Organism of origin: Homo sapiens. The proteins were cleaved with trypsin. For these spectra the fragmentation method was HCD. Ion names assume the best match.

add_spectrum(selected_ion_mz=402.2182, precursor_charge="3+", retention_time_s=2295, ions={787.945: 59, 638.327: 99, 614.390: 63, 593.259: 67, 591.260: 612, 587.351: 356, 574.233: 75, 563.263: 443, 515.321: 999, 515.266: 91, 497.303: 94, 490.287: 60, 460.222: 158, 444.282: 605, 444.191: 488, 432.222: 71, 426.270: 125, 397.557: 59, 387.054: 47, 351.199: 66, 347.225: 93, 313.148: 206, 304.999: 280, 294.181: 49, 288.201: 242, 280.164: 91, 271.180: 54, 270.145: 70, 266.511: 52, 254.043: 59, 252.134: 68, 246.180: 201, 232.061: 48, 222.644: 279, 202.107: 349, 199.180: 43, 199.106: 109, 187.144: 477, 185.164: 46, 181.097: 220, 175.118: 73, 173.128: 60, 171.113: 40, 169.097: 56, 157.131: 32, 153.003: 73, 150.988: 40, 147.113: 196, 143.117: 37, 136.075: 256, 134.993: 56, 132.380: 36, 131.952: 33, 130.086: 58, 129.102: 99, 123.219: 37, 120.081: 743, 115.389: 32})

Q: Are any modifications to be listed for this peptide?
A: None.

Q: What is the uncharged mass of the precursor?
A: 1203.633 Da = 3 × (m/z − 1.00728).

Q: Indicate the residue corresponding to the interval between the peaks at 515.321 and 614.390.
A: Between the peaks lies a gap of 99.069, matching valine (V), for which the residue mass is 99.068.

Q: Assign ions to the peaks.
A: 147.11 [y1], 246.18 [y2], 347.23 [y3], 444.28 [y4], 222.64 [y4++], 515.32 [y5], 614.39 [y6], 444.19 [b4], 591.26 [b5], 129.10 [y1-H2O], 130.09 [y1-NH3], 426.27 [y4-H2O], 497.30 [y5-H2O], 574.23 [b5-NH3], 563.26 [a5], 143.12 [int VA-CO], 169.10 [int AP], 171.11 [int VA], 181.10 [int PT-H2O], 199.11 [int PT], 252.13 [int APT-H2O], 270.15 [int APT], 313.15 [int PTN], 432.22 [int NFVA], 460.22 [int PTNF], 120.08 [F immonium]

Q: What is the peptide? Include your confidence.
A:
- MPTNFVAPTVK | 99%

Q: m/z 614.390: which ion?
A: At m/z 614.390 the ion is y6, which denotes the last 6 residues (VAPTVK), charge 1+.